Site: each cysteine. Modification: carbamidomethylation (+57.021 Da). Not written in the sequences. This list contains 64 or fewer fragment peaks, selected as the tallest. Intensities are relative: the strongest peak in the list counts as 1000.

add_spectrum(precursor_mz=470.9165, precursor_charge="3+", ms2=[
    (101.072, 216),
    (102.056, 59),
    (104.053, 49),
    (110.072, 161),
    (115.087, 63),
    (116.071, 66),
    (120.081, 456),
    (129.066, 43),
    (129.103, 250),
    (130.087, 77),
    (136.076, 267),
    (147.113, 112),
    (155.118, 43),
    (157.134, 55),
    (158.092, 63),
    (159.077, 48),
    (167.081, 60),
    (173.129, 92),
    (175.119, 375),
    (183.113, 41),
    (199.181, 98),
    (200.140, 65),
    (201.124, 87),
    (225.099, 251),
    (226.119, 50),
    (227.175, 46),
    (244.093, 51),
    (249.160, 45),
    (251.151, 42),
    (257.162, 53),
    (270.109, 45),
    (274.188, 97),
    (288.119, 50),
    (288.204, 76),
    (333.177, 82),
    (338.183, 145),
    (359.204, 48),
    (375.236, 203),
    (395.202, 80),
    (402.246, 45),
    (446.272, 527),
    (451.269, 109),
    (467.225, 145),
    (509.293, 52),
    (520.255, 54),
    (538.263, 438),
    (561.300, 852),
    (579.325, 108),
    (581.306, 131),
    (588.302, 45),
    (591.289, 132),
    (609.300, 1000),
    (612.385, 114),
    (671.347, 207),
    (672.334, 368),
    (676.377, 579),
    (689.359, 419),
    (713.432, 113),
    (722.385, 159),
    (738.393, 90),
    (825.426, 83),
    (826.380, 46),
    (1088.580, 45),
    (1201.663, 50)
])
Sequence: SHLEAALQDATVR
Confidence: 0.99
PTMs: none
Monoisotopic mass: 1409.7263 Da
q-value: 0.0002
Protein match: Uncharacterized protein (Tb11.1380, Q4FKA8)
Species: Trypanosoma brucei
Assigned peaks: 609.300 -> b6 | 561.300 -> y5 | 446.272 -> y4 | 538.263 -> b5 | 689.359 -> y6 | 175.119 -> y1 | 672.334 -> y6-NH3 | 225.099 -> b2 | 101.072 -> immonium Q | 671.347 -> y6-H2O | 375.236 -> y3 | 110.072 -> immonium H | 722.385 -> b7 | 338.183 -> b3 | 467.225 -> b4 | 591.289 -> b6-H2O | 581.306 -> a6 | 274.188 -> y2 | 173.129 -> int(TV-CO) | 201.124 -> int(TV) | 158.092 -> y1-NH3 | 102.056 -> immonium E | 520.255 -> b5-H2O | 257.162 -> y2-NH3 | 244.093 -> int(QD) | 288.119 -> int(DAT) | 270.109 -> int(DAT-H2O) | 251.151 -> int(HL) | 183.113 -> int(TV-H2O)

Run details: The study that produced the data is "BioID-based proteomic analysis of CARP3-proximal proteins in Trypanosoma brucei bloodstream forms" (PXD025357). Sample species: Trypanosoma brucei. Sample conditions: material: cells; time: bloodstream form. For digestion, trypsin was used. Instrument: Q Exactive. The peak lists were processed by MaxQuant, which moves fragments of known charge to their 1+ m/z.